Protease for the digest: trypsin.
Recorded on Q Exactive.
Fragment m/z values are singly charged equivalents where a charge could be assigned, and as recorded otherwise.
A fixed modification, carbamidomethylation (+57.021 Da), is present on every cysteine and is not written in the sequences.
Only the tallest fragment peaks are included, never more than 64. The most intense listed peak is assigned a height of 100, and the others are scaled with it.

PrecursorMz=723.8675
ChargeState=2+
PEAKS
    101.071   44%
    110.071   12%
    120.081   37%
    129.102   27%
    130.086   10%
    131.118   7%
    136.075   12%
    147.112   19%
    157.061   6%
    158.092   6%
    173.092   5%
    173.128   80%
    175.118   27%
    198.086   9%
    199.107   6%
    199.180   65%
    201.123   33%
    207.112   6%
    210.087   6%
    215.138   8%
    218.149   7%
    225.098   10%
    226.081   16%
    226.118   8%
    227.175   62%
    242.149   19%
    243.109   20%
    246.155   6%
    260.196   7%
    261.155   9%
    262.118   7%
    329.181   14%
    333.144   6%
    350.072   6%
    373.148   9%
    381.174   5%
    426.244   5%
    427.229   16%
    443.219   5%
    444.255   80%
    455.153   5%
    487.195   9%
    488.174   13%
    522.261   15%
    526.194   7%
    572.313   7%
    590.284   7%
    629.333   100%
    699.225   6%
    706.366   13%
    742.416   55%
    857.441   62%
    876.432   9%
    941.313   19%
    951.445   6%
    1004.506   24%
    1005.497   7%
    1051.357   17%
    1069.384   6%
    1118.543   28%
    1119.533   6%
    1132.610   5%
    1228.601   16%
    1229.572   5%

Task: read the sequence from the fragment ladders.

The 2+ precursor at m/z 723.8675 corresponds to a neutral mass of 1445.720 Da.

The y series goes from the C-terminus, and its starting value is water plus a proton (19.018):
y1 175.118: +156.100 = R
y2 246.155: +71.037 = A
y4 444.255: +198.100 = a gap (could be P + T, in either order)
y5 572.313: +128.058 = Q
y6 629.333: +57.020 = G
y7 742.416: +113.083 = L/I
y8 857.441: +115.025 = D
y9 1004.506: +147.065 = F
y10 1118.543: +114.037 = N
MH+ exceeds the last y ion by 328.18, corresponding to a stretch of undetermined residues

The b series goes from the N-terminus, and its starting value is a proton (1.007):
b2 201.123: +200.116 = a gap (could be L/I + S, or T + V, in either order)
b3 329.181: +128.058 = Q
b4 443.219: +114.038 = N
b5 590.284: +147.065 = F

Combined: <200.116>QNFDLGQ<198.100>AR. These steps give only the mass of each gap. Each L may be isoleucine.

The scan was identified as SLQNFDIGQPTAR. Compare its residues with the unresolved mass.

200.116: SL, 200.116 by calculation
198.100: PT, 198.100 by calculation
The whole peptide comes to 1445.726 Da, against 1445.720 measured.

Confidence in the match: almost certain
Ion assignments: 629.33 = y6, 173.13 = a2, 444.26 = y4, 857.44 = y8, 742.42 = y7, 101.07 = immonium Q, 120.08 = immonium F, 201.12 = b2, 1118.54 = y10, 175.12 = y1, 1004.51 = y9, 243.11 = int(QN), 242.15 = int(LQ), 1228.60 = y11-H2O, 427.23 = y4-NH3, 329.18 = b3, 226.12 = int(QP), 262.12 = int(NF), 572.31 = y5, 590.28 = b5, 199.11 = int(PT), 158.09 = y1-NH3, 246.16 = y2, 1229.57 = y11-NH3, 173.09 = int(TA), 426.24 = y4-H2O, 443.22 = b4